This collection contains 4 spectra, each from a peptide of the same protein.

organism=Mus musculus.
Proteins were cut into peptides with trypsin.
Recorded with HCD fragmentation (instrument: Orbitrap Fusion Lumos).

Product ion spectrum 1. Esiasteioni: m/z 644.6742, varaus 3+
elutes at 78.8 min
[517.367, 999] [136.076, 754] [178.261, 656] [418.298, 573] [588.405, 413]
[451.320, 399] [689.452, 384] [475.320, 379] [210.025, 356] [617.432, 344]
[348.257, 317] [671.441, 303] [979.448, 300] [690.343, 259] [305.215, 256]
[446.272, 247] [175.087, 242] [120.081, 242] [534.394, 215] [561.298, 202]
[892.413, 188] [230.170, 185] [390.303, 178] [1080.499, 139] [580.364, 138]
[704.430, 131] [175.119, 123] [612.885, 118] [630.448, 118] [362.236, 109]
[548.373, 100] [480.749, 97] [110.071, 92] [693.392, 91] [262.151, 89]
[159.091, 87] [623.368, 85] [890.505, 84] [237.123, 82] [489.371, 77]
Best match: [+304.2071]-GLLTYTSW[+15.9949]EDALSR
Match confidence: 90%
Assignments: {"136.076": "immonium Y", "159.091": "immonium W", "175.119": "y_1", "262.151": "y_2", "305.215": "intact tag", "362.236": "b_1", "446.272": "y_4", "475.320": "b_2", "561.298": "y_5", "588.405": "b_3", "671.441": "b_4-H2O", "689.452": "b_4", "690.343": "y_6", "892.413": "y_7", "979.448": "y_8", "1080.499": "y_9"}

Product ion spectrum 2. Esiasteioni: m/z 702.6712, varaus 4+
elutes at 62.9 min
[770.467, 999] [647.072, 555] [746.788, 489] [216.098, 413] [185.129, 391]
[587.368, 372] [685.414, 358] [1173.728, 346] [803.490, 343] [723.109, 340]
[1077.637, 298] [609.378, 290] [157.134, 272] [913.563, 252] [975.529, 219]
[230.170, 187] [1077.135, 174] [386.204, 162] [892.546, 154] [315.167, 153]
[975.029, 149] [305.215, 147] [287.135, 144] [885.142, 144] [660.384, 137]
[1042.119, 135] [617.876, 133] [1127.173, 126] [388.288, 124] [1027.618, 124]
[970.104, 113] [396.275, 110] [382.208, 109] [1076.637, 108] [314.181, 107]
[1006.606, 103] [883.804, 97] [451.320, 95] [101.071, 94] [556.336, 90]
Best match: IASQVAALDLGYK[+304.2071]PGVEAIRK[+304.2071]
Match confidence: 99%
Assignments: {"101.071": "immonium Q", "157.134": "a_2", "185.129": "b_2", "216.098": "SQ internal", "287.135": "ASQ internal", "305.215": "intact tag", "315.167": "SQV internal", "382.208": "b_4-H2O", "386.204": "ASQV internal", "396.275": "y_4 2+", "451.320": "y_1", "587.368": "y_8 2+", "609.378": "y_11 3+", "647.072": "y_12 3+", "685.414": "y_13 3+", "723.109": "y_14 3+", "746.788": "y_15 3+", "770.467": "y_16 3+", "803.490": "y_17 3+", "913.563": "y_11 2+", "970.104": "y_12 2+", "1027.618": "y_13 2+", "1173.728": "y_8"}

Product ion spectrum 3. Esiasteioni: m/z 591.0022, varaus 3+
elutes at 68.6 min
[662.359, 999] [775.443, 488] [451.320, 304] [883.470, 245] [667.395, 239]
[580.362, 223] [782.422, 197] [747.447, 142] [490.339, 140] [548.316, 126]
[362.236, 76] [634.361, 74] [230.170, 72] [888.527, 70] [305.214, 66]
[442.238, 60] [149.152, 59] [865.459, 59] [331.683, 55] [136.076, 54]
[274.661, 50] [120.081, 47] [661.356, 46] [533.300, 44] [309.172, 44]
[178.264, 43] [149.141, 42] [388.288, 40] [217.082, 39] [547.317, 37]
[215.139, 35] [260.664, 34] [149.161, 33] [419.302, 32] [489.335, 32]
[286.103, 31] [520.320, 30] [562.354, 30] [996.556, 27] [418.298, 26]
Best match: [+304.2071]-GWNILTN[+0.9840]SEK[+304.2071]
Match confidence: 99%
Assignments: {"215.139": "LT internal", "217.082": "TN[+0.9840] internal", "305.214": "intact tag", "362.236": "b_1", "442.238": "y_5 2+", "451.320": "y_1", "520.320": "a_2", "548.316": "b_2", "562.354": "y_2-H2O", "580.362": "y_2", "634.361": "a_3", "662.359": "b_3", "667.395": "y_3", "747.447": "a_4", "775.443": "b_4", "782.422": "y_4", "865.459": "y_5-H2O", "883.470": "y_5", "888.527": "b_5", "996.556": "y_6"}

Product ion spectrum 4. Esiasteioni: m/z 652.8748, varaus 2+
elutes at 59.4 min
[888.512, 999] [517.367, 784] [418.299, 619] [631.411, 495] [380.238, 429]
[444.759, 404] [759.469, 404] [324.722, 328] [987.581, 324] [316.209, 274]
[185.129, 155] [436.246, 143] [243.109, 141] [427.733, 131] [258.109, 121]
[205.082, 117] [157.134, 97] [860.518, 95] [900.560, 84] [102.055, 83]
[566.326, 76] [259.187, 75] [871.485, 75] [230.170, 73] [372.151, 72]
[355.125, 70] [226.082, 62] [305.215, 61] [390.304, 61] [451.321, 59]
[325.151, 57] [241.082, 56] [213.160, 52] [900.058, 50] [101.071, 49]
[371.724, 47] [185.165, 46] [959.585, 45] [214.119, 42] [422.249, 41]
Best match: [+304.2071]-LVNQEVLAD
Match confidence: 99%
Assignments: {"101.071": "immonium Q", "102.055": "immonium E", "157.134": "LA-CO internal", "185.129": "LA internal", "185.165": "VL-CO internal", "205.082": "y_2", "213.160": "VL internal", "214.119": "VN internal", "243.109": "NQ internal", "258.109": "QE internal", "305.215": "intact tag", "372.151": "NQE internal", "390.304": "a_1", "418.299": "b_1", "517.367": "b_2", "631.411": "b_3", "759.469": "b_4", "860.518": "a_5", "871.485": "b_5-NH3", "888.512": "b_5", "959.585": "a_6", "987.581": "b_6"}

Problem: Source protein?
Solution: NADH-ubiquinone oxidoreductase 75 kDa subunit, mitochondrial (Ndufs1, Q91VD9).

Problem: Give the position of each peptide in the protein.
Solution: GWNILTNSEK (99-108), GLLTYTSWEDALSR (312-325), IASQVAALDLGYKPGVEAIRK (519-539), LVNQEVLAD (674-682).

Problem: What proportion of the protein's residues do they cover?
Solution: That is 54 of 727 residues, so 7%.